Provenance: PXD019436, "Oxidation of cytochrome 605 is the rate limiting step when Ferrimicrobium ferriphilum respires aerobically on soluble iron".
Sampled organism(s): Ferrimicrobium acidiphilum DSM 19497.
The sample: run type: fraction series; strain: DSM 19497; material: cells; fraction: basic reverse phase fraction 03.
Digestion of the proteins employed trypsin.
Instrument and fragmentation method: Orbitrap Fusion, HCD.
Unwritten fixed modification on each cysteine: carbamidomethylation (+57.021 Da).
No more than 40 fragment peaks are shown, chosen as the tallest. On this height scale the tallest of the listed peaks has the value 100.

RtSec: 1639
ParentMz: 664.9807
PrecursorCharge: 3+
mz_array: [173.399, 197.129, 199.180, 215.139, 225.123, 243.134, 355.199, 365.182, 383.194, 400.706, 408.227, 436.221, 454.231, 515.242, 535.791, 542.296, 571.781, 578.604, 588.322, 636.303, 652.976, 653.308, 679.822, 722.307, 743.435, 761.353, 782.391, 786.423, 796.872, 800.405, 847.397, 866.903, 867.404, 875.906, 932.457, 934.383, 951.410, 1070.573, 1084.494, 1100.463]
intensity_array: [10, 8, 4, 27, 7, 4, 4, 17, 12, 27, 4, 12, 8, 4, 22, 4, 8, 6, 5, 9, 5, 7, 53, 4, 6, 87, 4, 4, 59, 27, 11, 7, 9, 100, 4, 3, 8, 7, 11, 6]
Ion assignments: 588.322: y4 | 800.405: y6 | 400.706: y6++ | 515.242: y8++ | 571.781: y9++ | 636.303: y10++ | 679.822: y11++ | 761.353: y12++ | 796.872: y13++ | 847.397: y14++ | 875.906: y15++ | 932.457: y16++ | 243.134: b2 | 782.391: y6-H2O | 866.903: y15-H2O++ | 225.123: b2-H2O | 383.194: b4-H2O | 454.231: b5-H2O | 215.139: a2 | 867.404: y15-H2O++ M+1
Interpretation: EIGTAYSELNDPDEQRR
Estimated probability: 99%
PTMs: none
Chemical formula: C82H129N25O33
Precursor error: +0.9 ppm
Share of listed intensity explained: 76%
Backbone bonds with an ion: 11 of 16
From protein: Lysine--tRNA ligase (lysS, A0A0D8FV51)
Residues: 396-412
Neutral mass: 1991.920 Da
Order not shown by the fragments: N10-D11, P12-D13, E14-R17